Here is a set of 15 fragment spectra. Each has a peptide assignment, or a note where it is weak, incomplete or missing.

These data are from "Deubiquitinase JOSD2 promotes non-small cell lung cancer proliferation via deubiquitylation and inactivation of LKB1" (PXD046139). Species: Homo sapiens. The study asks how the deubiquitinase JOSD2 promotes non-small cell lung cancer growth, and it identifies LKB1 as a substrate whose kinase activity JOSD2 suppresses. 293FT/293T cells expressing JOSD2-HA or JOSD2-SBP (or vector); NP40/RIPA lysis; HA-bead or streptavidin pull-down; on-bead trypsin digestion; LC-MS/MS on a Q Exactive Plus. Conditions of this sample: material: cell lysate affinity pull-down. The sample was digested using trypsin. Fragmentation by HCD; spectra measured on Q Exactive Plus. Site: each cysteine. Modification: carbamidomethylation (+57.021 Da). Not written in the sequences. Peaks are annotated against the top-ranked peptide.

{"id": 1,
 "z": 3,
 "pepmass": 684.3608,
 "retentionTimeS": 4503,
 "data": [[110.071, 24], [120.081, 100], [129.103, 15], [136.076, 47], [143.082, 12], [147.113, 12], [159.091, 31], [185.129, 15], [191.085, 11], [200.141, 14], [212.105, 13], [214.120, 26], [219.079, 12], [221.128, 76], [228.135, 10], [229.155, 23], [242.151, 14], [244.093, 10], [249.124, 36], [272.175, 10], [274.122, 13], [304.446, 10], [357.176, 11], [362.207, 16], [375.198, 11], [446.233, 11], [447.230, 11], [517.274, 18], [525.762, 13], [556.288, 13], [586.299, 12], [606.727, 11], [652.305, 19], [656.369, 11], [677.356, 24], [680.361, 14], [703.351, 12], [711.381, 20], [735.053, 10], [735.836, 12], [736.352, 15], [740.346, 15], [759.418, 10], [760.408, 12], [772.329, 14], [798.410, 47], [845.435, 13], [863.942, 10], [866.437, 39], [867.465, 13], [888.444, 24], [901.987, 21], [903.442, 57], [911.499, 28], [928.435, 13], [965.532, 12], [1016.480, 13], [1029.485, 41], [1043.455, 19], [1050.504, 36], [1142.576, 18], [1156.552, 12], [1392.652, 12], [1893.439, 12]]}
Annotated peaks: {"147.113": "y1 +K", "903.442": "y8", "1050.504": "y9 +F", "525.762": "y9++", "1392.652": "y12 +N[Deamidated]QV", "845.435": "y15++ +ALI", "901.987": "y16++ +L", "249.124": "b2 +TF", "362.207": "b3 +L", "129.103": "y1-H2O", "221.128": "a2", "357.176": "internal IN[Deamidated]Q", "120.081": "imm(F)"}
Ranking:
1) TFLALIN[Deamidated]QVFPAEEDSKK | 70%
2) TFLALINQ[Deamidated]VFPAEEDSKK | 10%
3) none of these | 20%

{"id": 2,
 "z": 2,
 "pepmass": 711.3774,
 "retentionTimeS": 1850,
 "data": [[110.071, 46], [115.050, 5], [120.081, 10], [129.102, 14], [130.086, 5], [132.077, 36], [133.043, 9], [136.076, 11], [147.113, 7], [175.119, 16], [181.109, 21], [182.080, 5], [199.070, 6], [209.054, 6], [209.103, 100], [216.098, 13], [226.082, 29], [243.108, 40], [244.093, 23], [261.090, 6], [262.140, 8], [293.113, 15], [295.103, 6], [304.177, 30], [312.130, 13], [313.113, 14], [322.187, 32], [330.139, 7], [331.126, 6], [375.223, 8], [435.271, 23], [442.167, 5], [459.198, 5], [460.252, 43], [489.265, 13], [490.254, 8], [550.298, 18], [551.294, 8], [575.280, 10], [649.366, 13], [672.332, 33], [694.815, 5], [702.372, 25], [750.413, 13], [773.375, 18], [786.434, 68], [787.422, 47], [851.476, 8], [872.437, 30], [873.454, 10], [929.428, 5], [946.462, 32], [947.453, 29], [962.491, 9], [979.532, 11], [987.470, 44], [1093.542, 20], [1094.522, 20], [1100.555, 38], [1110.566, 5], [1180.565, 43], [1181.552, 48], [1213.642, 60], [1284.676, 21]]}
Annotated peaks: {"175.119": "y1 +R", "460.252": "y4 +AVD", "575.280": "y5 +N[Deamidated]", "672.332": "y6 +P", "773.375": "y7 +T", "872.437": "y8 +V", "987.470": "y9 +D", "1100.555": "y10 +L", "1213.642": "y11 +L", "1284.676": "y12 +A", "209.103": "b2 +HA", "322.187": "b3 +L", "435.271": "b4 +L", "550.298": "b5 +D", "649.366": "b6 +V", "750.413": "b7 +T", "962.491": "b9 +PN[Deamidated]", "304.177": "b3-H2O", "181.109": "a2", "702.372": "p-H2O++", "110.071": "imm(H)"}
Ranking:
1) HALLDVTPN[Deamidated]AVDR | 90%

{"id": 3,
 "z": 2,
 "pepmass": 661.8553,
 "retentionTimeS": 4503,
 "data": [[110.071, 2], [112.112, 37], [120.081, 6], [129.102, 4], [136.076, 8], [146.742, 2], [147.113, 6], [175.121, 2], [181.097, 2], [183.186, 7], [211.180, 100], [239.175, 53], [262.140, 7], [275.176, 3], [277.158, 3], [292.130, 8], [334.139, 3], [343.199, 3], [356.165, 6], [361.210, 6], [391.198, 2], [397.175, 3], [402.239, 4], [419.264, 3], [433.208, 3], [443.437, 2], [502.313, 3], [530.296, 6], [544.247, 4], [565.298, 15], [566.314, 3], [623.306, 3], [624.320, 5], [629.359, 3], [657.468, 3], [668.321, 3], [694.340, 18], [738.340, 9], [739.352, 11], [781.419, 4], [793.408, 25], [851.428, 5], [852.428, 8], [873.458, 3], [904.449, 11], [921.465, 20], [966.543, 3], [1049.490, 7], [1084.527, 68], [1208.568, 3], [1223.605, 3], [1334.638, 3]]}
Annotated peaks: {"147.113": "y1 +K", "262.140": "y2 +D", "361.210": "y3 +V", "565.298": "y5 +GF", "694.340": "y6 +E", "793.408": "y7 +V", "921.465": "y8 +Q", "1084.527": "y9 +Y", "239.175": "b2 +[Delta:H(2)C(2)]-VL", "402.239": "b3 +Y", "530.296": "b4 +Q", "629.359": "b5 +V", "129.102": "y1-H2O", "343.199": "y3-H2O", "904.449": "y8-NH3", "211.180": "a2", "292.130": "internal YQ", "334.139": "internal EGF", "391.198": "internal YQV", "433.208": "internal VEGF", "120.081": "imm(F)", "136.076": "imm(Y)"}
Ranking:
1) [Delta:H(2)C(2)]-VLYQVEGFVDK | 80%
2) none of these | 20%

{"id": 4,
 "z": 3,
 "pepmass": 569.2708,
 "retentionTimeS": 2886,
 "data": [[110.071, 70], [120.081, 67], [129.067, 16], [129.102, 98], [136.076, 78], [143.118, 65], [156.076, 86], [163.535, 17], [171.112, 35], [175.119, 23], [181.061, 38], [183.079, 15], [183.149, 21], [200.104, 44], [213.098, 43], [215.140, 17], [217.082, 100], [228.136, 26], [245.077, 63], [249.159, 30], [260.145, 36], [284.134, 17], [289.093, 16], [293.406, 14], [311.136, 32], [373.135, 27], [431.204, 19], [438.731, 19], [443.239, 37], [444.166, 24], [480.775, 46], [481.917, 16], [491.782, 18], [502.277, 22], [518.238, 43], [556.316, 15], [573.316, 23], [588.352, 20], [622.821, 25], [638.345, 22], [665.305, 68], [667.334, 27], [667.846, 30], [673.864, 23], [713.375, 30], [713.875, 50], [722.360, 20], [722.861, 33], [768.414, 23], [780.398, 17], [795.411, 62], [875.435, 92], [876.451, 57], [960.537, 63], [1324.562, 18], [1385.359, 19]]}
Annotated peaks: {"156.076": "y1 +H", "213.098": "y2 +G", "284.134": "y3 +A", "431.204": "y4 +F", "518.238": "y5 +S", "665.305": "y6 +F", "875.435": "y8 +PI", "502.277": "y9++ +K", "667.334": "y12++ +AQM", "245.077": "b2 +DE", "373.135": "b3 +Q", "444.166": "b4 +A", "622.821": "y11-H2O++", "722.360": "y13-H2O++", "722.861": "y13-NH3++", "217.082": "a2", "129.067": "internal AG", "200.104": "internal QA", "260.145": "internal MK", "110.071": "imm(H)", "120.081": "imm(F)"}
Ranking:
1) DEQAQMKPIFSFAGH | 99%

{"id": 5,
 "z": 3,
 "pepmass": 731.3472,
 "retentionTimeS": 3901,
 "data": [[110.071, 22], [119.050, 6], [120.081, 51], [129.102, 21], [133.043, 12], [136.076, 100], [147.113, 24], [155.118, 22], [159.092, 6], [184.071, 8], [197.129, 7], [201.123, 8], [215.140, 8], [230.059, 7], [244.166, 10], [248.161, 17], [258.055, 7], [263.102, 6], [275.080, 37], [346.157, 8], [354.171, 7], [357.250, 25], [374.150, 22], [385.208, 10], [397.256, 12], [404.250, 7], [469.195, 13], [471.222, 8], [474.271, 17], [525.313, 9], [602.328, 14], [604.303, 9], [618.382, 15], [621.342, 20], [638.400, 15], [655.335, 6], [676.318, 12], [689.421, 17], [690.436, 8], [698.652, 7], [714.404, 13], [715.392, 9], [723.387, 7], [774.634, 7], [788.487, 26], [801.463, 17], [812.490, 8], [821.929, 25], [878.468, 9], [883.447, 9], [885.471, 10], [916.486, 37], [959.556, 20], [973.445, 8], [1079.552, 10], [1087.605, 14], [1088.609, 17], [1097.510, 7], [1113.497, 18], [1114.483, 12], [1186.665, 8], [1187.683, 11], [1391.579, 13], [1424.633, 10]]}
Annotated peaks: {"147.113": "y1 +K", "397.256": "y3 +HL", "525.313": "y4 +Q", "638.400": "y5 +L", "801.463": "y6 +Y", "916.486": "y7 +D", "1079.552": "y8 +Y", "1424.633": "y11 +DDD", "155.118": "b1 +[Delta:H(2)C(2)]-K", "474.271": "b4 +YGV", "621.342": "b5 +F", "1113.497": "b9", "1391.579": "b11 +YD", "129.102": "y1-H2O", "263.102": "internal FD", "110.071": "imm(H)", "120.081": "imm(F)", "136.076": "imm(Y)"}
Ranking:
1) [Delta:H(2)C(2)]-KYGVFFDDDYDYLQHLK | 85%
2) none of these | 15%

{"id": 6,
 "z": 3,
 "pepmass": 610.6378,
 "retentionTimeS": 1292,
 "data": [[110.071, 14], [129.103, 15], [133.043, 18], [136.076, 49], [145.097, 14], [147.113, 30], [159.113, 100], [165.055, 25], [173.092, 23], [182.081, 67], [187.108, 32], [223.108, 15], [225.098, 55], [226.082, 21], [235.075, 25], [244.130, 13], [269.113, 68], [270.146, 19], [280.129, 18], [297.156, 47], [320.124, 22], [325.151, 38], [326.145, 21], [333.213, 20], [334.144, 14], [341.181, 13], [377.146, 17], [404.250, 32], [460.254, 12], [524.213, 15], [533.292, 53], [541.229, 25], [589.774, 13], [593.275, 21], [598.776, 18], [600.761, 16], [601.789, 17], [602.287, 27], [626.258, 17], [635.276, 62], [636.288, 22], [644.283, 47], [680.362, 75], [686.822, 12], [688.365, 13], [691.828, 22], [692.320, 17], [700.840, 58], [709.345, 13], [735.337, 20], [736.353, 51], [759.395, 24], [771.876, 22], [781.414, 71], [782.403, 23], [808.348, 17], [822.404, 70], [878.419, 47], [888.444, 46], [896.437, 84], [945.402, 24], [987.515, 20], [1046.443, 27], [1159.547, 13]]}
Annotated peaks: {"808.348": "y7", "945.402": "y8 +H", "1046.443": "y9 +T", "1159.547": "y10 +L", "700.840": "y12++ +LQ", "736.353": "y13++ +A", "771.876": "y14++ +A", "822.404": "y15++ +T", "187.108": "b2 +SV", "691.828": "y12-H2O++", "692.320": "y12-NH3++", "270.146": "b3-H2O", "341.181": "b4-H2O", "159.113": "a2", "244.130": "internal TAA", "326.145": "internal THS", "110.071": "imm(H)"}
Ranking:
1) SVTAALQLTHSQEDSSR | 99%

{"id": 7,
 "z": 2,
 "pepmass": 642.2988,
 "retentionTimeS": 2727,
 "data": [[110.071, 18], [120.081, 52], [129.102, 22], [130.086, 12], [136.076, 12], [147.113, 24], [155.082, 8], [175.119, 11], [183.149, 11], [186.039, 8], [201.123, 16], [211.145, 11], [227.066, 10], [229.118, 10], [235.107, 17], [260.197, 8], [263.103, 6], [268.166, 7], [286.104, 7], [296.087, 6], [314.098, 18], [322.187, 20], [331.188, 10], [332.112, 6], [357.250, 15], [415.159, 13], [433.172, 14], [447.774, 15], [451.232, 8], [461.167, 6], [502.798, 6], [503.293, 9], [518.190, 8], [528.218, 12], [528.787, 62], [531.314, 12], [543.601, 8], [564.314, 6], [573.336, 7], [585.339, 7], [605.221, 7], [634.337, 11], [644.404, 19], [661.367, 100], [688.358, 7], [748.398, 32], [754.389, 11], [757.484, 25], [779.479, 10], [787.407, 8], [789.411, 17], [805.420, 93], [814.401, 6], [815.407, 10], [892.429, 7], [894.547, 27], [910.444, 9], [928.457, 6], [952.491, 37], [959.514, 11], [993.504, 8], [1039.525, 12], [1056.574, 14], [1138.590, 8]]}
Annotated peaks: {"175.119": "y1 +R", "322.187": "y2 +F", "451.232": "y3 +E", "564.314": "y4 +L", "661.367": "y5 +P", "331.188": "y5++", "748.398": "y6 +S", "805.420": "y7 +G", "952.491": "y8 +F", "1039.525": "y9 +S", "332.112": "b3 +EN[Deamidated]S", "787.407": "y7-H2O", "227.066": "b2-H2O", "314.098": "b3-H2O", "461.167": "b4-H2O", "518.190": "b5-H2O", "605.221": "b6-H2O", "183.149": "internal PL-CO", "211.145": "internal PL", "235.107": "internal SF", "120.081": "imm(F)"}
Ranking:
1) EN[Deamidated]SFGSPLEFR | 95%

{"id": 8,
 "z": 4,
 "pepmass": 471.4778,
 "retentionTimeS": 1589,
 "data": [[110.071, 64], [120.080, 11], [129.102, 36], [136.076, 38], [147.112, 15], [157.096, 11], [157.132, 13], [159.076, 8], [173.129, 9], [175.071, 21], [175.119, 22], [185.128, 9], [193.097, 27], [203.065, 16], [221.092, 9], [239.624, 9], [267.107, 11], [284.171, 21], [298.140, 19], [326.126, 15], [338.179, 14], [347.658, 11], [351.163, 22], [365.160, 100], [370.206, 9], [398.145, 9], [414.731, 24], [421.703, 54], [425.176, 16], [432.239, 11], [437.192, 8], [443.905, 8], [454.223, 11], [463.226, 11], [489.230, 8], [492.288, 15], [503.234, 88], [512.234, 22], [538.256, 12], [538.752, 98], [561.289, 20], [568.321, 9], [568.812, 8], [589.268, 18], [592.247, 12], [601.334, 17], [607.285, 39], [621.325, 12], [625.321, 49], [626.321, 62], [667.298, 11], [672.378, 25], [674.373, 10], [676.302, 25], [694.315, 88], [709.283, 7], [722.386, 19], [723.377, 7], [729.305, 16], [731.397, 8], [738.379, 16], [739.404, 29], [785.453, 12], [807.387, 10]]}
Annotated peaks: {"175.119": "y1 +R", "338.179": "y2 +Y", "239.624": "y4++ +S[Dehydrated]A", "607.285": "y5 +E", "694.315": "y6 +S", "347.658": "y6++", "807.387": "y7 +I", "267.107": "b2 +HE", "398.145": "b3 +M", "592.247": "b5 +PP", "729.305": "b6 +H", "365.160": "b6++", "421.703": "b7++ +I", "503.234": "b8++ +Y", "538.752": "b9++ +A", "589.268": "y5-H2O", "676.302": "y6-H2O", "157.132": "internal AI-CO", "185.128": "internal AI", "110.071": "imm(H)", "136.076": "imm(Y)"}
Ranking:
1) HEMPPHIYAISES[Dehydrated]AYR | 65%
2) HEMPPHIYAISE[Dehydrated]SAYR | 25%

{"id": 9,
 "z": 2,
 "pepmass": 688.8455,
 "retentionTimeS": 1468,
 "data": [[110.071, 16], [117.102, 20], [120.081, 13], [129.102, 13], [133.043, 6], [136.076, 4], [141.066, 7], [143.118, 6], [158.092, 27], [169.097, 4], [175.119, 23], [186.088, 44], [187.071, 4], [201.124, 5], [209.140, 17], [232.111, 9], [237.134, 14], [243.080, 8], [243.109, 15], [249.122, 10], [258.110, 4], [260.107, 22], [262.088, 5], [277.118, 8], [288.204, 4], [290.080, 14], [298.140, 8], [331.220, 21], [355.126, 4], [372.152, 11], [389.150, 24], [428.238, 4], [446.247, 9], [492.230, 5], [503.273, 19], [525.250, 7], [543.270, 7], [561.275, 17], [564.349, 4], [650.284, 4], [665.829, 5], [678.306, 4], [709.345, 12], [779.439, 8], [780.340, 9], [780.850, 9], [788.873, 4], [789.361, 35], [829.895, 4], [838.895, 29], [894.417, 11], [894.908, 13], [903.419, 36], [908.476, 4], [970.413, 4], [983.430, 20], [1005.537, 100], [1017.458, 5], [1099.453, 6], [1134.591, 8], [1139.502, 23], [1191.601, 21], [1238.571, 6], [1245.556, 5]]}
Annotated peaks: {"175.119": "y1 +R", "288.204": "y2 +L", "564.349": "y4 +YI", "779.439": "y6 +NT", "908.476": "y7 +E", "1005.537": "y8 +P", "503.273": "y8++", "1134.591": "y9 +E", "1191.601": "y10 +G", "186.088": "b2 +NA", "243.109": "b3 +G", "372.152": "b4 +E", "355.126": "b4-NH3", "158.092": "a2", "258.110": "internal AGE", "136.076": "imm(Y)"}
Ranking:
1) NAGEPENTYILR | 99%

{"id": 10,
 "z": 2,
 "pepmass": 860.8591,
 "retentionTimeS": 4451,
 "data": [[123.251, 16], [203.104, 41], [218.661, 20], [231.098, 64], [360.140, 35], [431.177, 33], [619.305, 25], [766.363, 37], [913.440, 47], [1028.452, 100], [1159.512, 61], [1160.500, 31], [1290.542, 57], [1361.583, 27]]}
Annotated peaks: {"619.305": "y5", "766.363": "y6 +F", "913.440": "y7 +F", "1028.452": "y8 +D", "1159.512": "y9 +M", "1290.542": "y10 +M", "1361.583": "y11 +A", "231.098": "b2 +TE", "360.140": "b3 +E", "431.177": "b4 +A", "203.104": "a2"}
Ranking:
1) TEEAMMDFFNAQMR | 99%

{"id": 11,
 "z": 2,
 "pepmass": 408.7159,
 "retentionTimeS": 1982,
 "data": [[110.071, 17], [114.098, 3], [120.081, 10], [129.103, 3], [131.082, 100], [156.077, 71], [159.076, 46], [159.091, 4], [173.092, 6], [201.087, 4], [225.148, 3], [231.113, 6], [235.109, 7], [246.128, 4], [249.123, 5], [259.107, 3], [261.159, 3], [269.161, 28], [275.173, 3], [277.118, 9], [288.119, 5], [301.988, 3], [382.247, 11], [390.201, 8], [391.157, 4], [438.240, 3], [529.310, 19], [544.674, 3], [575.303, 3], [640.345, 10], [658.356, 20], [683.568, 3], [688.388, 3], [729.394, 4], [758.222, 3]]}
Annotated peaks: {"156.077": "y1 +H", "269.161": "y2 +L", "382.247": "y3 +L", "529.310": "y4 +F", "658.356": "y5 +E", "729.394": "y6 +A", "159.076": "b2 +SA", "288.119": "b3 +E", "640.345": "y5-H2O", "131.082": "a2", "173.092": "internal AE-CO", "201.087": "internal AE", "249.123": "internal EF-CO", "259.107": "internal EF-H2O", "261.159": "internal FL", "277.118": "internal EF", "390.201": "internal EFL", "110.071": "imm(H)", "120.081": "imm(F)"}
Ranking:
1) SAEFLLH | 99%

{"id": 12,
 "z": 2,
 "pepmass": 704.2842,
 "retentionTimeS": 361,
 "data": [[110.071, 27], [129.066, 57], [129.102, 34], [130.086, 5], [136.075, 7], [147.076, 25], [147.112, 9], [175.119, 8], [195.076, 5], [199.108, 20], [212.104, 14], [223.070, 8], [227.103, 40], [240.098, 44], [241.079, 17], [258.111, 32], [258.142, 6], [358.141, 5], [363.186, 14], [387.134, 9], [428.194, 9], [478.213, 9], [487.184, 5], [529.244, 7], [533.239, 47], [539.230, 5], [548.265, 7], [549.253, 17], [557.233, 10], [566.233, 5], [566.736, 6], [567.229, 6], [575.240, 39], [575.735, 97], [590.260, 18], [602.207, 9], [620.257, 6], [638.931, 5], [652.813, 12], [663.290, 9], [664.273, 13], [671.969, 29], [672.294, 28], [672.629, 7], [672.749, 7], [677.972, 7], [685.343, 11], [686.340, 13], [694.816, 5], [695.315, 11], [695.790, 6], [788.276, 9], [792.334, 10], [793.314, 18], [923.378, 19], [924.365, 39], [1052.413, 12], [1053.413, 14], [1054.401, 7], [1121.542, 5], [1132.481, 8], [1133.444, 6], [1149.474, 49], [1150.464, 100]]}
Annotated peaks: {"147.112": "y1 +K", "363.186": "y3 +SE", "478.213": "y4 +N[Deamidated]", "549.253": "y5 +A", "664.273": "y6 +D", "793.314": "y7 +E", "924.365": "y8 +M", "1053.413": "y9 +E", "1150.464": "y10 +P", "575.735": "y10++", "258.111": "b2 +EQ", "129.102": "y1-H2O", "130.086": "y1-NH3", "258.142": "y2-H2O", "1133.444": "y10-NH3", "566.736": "y10-H2O++", "567.229": "y10-NH3++", "240.098": "b2-H2O", "241.079": "b2-NH3", "358.141": "internal PEM", "487.184": "internal PEME"}
Ranking:
1) EQPEMEDAN[Deamidated]SEK | 99%

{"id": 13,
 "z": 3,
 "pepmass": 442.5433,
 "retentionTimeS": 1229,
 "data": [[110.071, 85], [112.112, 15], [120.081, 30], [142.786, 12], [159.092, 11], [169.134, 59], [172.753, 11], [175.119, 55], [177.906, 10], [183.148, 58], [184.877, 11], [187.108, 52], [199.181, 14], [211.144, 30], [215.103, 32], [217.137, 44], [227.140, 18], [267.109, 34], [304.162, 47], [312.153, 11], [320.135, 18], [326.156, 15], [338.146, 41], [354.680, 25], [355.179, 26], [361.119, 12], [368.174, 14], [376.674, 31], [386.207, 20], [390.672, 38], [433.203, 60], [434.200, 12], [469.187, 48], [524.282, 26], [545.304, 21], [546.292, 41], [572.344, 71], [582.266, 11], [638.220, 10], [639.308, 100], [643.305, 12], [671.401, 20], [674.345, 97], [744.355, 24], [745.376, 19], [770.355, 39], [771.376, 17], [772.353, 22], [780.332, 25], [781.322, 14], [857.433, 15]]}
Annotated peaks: {"175.119": "y1 +R", "304.162": "y2 +E", "433.203": "y3 +E", "546.292": "y4 +L", "643.305": "y5 +D[Dehydrated]", "744.355": "y6 +T", "857.433": "y7 +I", "267.109": "b2 +HE", "338.146": "b3 +A", "469.187": "b4 +M", "582.266": "b5 +I", "780.332": "b7 +TD[Dehydrated]", "390.672": "b7++", "320.135": "b3-H2O", "312.153": "internal ITD[Dehydrated]", "110.071": "imm(H)"}
Ranking:
1) HEAMITD[Dehydrated]LEER | 70%
2) HEAMIT[Dehydrated]DLEER | 20%

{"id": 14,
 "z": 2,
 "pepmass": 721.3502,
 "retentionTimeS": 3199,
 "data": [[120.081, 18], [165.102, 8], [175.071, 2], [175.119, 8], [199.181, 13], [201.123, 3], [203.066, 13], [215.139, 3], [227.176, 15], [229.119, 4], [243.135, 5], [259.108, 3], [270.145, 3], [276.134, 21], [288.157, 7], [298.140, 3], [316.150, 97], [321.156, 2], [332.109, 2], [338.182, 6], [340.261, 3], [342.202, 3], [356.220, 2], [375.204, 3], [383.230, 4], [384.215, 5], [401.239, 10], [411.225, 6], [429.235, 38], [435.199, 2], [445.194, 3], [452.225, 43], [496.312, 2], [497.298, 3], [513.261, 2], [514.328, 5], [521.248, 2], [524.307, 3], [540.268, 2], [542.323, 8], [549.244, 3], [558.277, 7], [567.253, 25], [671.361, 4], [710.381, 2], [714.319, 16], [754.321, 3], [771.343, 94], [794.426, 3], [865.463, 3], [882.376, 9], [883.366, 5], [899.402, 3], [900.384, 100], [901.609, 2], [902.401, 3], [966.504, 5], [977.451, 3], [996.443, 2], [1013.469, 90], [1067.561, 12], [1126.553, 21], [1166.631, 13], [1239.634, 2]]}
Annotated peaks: {"175.119": "y1 +R", "338.182": "y2 +Y", "452.225": "y3 +N", "567.253": "y4 +N[Deamidated]", "714.319": "y5 +F", "771.343": "y6 +G", "900.384": "y7 +E", "1013.469": "y8 +L", "1126.553": "y9 +L", "1239.634": "y10 +L", "203.066": "b2 +SD", "316.150": "b3 +L", "429.235": "b4 +L", "542.323": "b5 +L", "671.361": "b6 +E", "321.156": "y2-NH3", "435.199": "y3-NH3", "549.244": "y4-H2O", "754.321": "y6-NH3", "882.376": "y7-H2O", "883.366": "y7-NH3", "996.443": "y8-NH3", "298.140": "b3-H2O", "411.225": "b4-H2O", "524.307": "b5-H2O", "175.071": "a2", "288.157": "a3", "401.239": "a4", "199.181": "internal LL-CO", "201.123": "internal DL-CO", "215.139": "internal LE-CO", "227.176": "internal LL", "229.119": "internal DL", "243.135": "internal LE", "340.261": "internal LLL", "342.202": "internal DLL", "356.220": "internal LLE", "120.081": "imm(F)"}
Ranking:
1) SDLLLEGFN[Deamidated]NYR | 99%

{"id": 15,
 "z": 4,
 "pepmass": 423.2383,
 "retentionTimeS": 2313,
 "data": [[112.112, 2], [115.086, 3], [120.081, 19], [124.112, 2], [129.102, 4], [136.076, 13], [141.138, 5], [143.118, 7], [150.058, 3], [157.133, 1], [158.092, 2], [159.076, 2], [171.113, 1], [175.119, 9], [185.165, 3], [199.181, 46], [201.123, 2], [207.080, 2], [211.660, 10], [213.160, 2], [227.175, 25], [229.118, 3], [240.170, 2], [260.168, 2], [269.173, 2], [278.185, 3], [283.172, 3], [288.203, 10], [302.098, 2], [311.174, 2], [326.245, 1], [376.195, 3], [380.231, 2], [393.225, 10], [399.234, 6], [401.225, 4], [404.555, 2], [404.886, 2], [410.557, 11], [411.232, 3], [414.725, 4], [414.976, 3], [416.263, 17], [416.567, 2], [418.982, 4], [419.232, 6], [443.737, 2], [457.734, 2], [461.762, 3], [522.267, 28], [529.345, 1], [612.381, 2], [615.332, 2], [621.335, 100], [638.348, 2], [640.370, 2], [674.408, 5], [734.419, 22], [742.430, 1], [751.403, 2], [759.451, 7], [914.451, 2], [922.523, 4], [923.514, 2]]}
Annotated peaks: {"175.119": "y1 +R", "288.203": "y2 +I", "416.263": "y3 +Q", "529.345": "y4 +L", "612.381": "y5 +T[Dehydrated]", "759.451": "y6 +F", "380.231": "y6++", "922.523": "y7 +Y", "461.762": "y7++", "129.102": "b2++ +KK", "311.174": "b8+++", "158.092": "y1-NH3", "399.234": "y3-NH3", "742.430": "y6-NH3", "240.170": "b2-NH3", "283.172": "b5-NH3++", "751.403": "b7-NH3", "914.451": "b8-NH3", "457.734": "b8-NH3++", "418.982": "p-NH3++++", "302.098": "internal DGE", "120.081": "imm(F)", "136.076": "imm(Y)", "419.232": "p-NH3++++ isotope"}
Ranking:
1) KKPLDGEYFT[Dehydrated]LQIR | 90%